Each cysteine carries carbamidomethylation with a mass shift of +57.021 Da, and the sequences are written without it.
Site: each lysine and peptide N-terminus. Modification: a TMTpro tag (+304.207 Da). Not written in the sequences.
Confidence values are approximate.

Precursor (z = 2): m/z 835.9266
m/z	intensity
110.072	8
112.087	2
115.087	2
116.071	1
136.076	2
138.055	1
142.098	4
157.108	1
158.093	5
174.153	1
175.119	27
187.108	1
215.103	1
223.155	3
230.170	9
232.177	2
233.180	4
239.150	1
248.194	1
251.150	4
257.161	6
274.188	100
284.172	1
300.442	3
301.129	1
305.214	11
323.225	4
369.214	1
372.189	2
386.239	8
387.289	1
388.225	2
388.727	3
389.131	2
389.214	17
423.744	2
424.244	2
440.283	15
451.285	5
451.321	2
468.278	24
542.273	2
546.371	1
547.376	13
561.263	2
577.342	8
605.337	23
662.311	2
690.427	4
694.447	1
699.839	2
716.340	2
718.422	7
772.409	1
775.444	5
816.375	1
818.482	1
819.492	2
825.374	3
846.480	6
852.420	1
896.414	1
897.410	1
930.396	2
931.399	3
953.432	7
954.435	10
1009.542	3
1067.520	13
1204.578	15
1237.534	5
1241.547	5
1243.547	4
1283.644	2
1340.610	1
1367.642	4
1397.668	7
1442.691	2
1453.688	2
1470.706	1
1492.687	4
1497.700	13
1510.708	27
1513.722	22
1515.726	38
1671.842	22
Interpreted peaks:
* 175.119 = y1 +R
* 274.188 = y2 +V
* 389.214 = y3 +D
* 561.263 = y5 +GD
* 662.311 = y6 +T
* 825.374 = y7 +Y
* 896.414 = y8 +A
* 953.432 = y9 +G
* 468.278 = b1 +Y
* 605.337 = b2 +H
* 718.422 = b3 +L
* 775.444 = b4 +G
* 846.480 = b5 +A
* 1009.542 = b6 +Y
* 1397.668 = b10
* 157.108 = y1-18
* 158.093 = y1-17
* 257.161 = y2-17
* 372.189 = y3-17
* 440.283 = a1
* 577.342 = a2
* 690.427 = a3
* 818.482 = a5
* 187.108 = int DV-28
* 215.103 = int DV
* 223.155 = int HL-28
* 251.150 = int HL
* 389.131 = int TGDD
* 110.072 = imm(H)
* 112.087 = imm(R-17)
* 136.076 = imm(Y)
* 305.214 = tag ion
First choice: YHLGAYTGDDVR (very high)
Modifications: only the fixed ones
Chemical formula: C68[13C]7H112N18[15N]2O23
Calculated mass: 1669.8385 Da
Precursor error: +0.1 ppm
Share of listed intensity explained: 52%
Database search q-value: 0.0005
Measured neutral mass: 1669.839 Da
Order not fixed by the main ion series: G8-D9

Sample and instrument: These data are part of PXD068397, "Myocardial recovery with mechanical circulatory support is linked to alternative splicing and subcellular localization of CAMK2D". The biological material was derived from Homo sapiens. The protease here was trypsin. The spectra were recorded on Q Exactive HF-X. The peak lists were processed by MaxQuant, which moves fragments of known charge to their 1+ m/z.